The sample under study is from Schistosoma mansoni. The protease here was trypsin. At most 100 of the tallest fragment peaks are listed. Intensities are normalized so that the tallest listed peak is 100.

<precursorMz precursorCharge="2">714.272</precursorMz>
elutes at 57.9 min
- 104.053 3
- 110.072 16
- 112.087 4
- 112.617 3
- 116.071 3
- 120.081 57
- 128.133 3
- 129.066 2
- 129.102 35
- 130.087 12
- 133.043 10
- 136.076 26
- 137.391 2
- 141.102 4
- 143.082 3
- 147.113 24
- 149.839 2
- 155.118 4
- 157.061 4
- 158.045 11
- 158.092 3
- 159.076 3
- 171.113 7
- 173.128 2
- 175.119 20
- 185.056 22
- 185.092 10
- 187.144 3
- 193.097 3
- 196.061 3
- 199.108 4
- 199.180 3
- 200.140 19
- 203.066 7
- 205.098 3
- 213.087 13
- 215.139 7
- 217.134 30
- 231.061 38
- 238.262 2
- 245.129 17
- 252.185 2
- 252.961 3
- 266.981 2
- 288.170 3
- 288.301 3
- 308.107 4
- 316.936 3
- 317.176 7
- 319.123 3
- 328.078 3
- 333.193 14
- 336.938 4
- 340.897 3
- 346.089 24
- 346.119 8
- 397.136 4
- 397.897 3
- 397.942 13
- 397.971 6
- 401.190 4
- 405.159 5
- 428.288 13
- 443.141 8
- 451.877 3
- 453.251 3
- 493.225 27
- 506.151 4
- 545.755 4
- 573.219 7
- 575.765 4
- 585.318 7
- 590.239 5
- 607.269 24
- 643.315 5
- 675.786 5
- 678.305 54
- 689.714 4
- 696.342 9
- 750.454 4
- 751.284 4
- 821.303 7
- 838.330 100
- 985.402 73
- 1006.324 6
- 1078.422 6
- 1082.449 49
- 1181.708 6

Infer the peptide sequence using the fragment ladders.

Converting the precursor at m/z 714.272 (2+) to neutral mass gives 1426.529 Da.

The y series is read from the C-terminus and starts from water plus a proton (19.018):
y1 147.113: +128.095 = K
y2 333.193: +186.080 = W
y3 493.225: +160.032 = C(+57.02)
y4 607.269: +114.044 = N
y5 678.305: +71.036 = A
y6 838.330: +160.025 = C(+57.02)
y7 985.402: +147.072 = F
y8 1082.449: +97.047 = P
Gap from the last y ion to MH+: 345.09 = a gap (residues unknown)

The b ladder begins at 1.007 (a proton) and is read from the N-terminus:
b2 231.061: +230.054 = maybe D + D
b3 346.089: +115.028 = D
b4 443.141: +97.052 = P

Partial sequence: [230.054 Da]DPFC[Carbamidomethyl]ANC[Carbamidomethyl]WK.

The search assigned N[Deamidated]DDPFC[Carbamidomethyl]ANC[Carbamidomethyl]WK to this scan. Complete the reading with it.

230.054: N[Deamidated]D, 230.054 by calculation
Peptide mass: 1426.528 Da (calculated).

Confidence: confident, 99%
Peaks accounted for: 838.330 (y6) | 985.402 (y7) | 120.081 (Imm-F) | 678.305 (y5) | 1082.449 (y8) | 231.061 (b2) | 129.102 (y1-18) | 217.134 (int PF-28) | 493.225 (y3) | 147.113 (y1) | 346.089 (b3) | 607.269 (y4) | 245.129 (int PF) | 333.193 (y2) | 213.087 (int DP) | 130.087 (y1-17) | 133.043 (Imm-C(cam)) | 185.092 (int DP-28) | 443.141 (b4) | 346.119 (int C[Carbamidomethyl]AN) | 203.066 (a2) | 821.303 (y6-17) | 405.159 (int PFC[Carbamidomethyl]) | 590.239 (y4-17) | 506.151 (int C[Carbamidomethyl]ANC[Carbamidomethyl]) | 308.107 (int FC[Carbamidomethyl]) | 328.078 (b3-18)